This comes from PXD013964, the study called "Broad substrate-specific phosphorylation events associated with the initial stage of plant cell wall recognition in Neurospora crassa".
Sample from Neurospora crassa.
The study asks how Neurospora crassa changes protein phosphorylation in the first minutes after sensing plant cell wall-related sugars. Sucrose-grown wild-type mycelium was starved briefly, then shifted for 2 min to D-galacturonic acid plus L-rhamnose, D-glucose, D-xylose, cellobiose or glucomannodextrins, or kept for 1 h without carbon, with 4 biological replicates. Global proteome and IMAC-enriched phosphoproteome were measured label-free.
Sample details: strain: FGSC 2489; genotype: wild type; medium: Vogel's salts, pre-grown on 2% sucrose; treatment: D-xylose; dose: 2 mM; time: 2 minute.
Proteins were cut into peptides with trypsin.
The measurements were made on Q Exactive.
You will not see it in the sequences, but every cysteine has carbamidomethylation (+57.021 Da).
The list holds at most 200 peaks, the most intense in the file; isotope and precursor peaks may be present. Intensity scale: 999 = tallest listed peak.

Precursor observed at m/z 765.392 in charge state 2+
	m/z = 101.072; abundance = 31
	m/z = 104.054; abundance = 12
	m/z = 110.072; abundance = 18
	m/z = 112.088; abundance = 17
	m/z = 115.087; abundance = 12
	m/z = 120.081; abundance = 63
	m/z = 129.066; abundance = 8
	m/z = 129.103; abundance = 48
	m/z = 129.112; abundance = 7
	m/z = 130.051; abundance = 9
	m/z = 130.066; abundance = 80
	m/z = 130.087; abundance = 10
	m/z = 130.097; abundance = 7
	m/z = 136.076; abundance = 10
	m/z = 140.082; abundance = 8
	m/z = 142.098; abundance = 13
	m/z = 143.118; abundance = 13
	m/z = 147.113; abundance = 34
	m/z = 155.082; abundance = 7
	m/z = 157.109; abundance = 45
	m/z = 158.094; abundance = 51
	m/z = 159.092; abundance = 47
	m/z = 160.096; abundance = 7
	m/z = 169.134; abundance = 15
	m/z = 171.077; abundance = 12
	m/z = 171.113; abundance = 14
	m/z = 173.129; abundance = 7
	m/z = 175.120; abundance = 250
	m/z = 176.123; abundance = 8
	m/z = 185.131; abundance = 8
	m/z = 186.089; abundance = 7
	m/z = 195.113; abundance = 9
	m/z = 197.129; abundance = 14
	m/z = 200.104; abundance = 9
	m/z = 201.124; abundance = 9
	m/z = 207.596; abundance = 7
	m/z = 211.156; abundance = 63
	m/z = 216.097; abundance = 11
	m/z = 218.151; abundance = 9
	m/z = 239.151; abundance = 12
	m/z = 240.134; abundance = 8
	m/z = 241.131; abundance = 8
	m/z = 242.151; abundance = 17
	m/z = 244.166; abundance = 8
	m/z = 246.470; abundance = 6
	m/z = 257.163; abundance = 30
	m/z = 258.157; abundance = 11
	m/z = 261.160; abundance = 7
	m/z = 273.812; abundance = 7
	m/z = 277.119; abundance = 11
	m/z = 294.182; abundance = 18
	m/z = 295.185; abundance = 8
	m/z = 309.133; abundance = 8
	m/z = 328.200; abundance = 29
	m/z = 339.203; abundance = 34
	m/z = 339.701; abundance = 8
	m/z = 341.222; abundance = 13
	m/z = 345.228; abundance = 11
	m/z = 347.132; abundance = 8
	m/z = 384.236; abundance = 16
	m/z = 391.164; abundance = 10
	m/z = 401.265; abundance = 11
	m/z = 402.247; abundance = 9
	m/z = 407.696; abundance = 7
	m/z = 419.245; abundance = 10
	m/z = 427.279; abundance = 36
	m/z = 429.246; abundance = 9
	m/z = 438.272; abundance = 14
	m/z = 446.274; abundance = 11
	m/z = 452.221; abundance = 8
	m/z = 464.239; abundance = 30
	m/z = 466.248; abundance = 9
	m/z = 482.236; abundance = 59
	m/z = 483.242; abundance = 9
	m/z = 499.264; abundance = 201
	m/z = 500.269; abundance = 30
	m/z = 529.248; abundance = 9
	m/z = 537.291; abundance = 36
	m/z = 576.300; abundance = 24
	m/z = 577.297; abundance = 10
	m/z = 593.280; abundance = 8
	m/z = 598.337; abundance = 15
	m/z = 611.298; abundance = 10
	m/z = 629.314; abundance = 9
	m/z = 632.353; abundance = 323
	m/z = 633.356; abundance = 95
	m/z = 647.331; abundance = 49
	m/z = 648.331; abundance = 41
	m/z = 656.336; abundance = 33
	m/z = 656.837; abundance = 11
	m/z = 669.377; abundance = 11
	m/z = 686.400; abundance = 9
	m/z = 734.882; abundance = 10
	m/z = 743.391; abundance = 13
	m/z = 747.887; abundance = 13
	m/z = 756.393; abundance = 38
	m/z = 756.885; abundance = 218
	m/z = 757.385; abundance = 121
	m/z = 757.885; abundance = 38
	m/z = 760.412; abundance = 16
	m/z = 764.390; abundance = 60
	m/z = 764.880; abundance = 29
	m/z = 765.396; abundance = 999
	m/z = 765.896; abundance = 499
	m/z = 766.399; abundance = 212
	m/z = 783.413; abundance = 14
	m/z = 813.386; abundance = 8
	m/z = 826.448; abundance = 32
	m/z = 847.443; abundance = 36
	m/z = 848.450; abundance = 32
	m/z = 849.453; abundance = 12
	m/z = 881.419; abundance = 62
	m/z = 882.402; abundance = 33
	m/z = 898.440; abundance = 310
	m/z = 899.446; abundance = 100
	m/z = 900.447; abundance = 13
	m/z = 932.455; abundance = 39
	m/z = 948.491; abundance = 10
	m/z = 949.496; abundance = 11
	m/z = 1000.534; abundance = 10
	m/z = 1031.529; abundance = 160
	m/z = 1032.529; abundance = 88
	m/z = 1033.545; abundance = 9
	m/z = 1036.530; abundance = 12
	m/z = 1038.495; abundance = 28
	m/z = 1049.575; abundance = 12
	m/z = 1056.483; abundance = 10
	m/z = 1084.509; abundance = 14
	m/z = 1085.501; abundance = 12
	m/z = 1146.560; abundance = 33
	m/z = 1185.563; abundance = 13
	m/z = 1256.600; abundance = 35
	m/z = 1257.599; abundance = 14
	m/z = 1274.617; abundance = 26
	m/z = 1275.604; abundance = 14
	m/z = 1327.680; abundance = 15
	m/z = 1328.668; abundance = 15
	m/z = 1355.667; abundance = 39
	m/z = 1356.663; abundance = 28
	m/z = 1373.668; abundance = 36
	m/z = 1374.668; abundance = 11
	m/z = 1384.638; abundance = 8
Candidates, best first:
- RVQDVANDWTAVR (0.99)
PTMs: none
Theoretical neutral mass: 1528.7746 Da
Intensity explained: 75%
Taxon: Neurospora crassa
Residues the ladder does not order: none
Fragment ions: 101.072 [imm(Q)]; 112.088 [imm(R-NH3)]; 129.112 [a1]; 143.118 [internal VA-CO]; 157.109 [y1-H2O]; 158.094 [y1-NH3]; 159.092 [imm(W)]; 160.096 [imm(W) isotope]; 171.113 [internal VA]; 175.120 [y1]; 176.123 [y1 isotope]; 186.089 [internal AN]; 239.151 [b2-NH3]; 257.163 [y2-NH3]; 328.200 [y3-NH3]; 345.228 [y3]; 384.236 [b3]; 429.246 [y4-NH3]; 446.274 [y4]; 482.236 [b4-NH3]; 483.242 [b4-NH3 isotope]; 499.264 [b4]; 500.269 [b4 isotope]; 593.280 [b10 2+]; 598.337 [b5]; 632.353 [y5]; 633.356 [y5 isotope]; 669.377 [b6]; 756.393 [precursor-H2O 2+]; 756.885 [precursor-NH3 2+]; 757.385 [precursor-NH3 2+ isotope]; 757.885 [precursor-NH3 2+ 2nd isotope]; 765.396 [precursor 2+]; 765.896 [precursor 2+ isotope]; 766.399 [precursor 2+ 2nd isotope]; 783.413 [b7]; 881.419 [b8-NH3]; 898.440 [b8]; 899.446 [b8 isotope]; 900.447 [b8 2nd isotope]; 932.455 [y8]; 1031.529 [y9]; 1032.529 [y9 isotope]; 1084.509 [b9]; 1146.560 [y10]; 1185.563 [b10]; 1256.600 [b11]; 1257.599 [b11 isotope]; 1274.617 [y11]; 1327.680 [a12]; 1355.667 [b12]; 1356.663 [b12 isotope]; 1373.668 [y12]; 1374.668 [y12 isotope]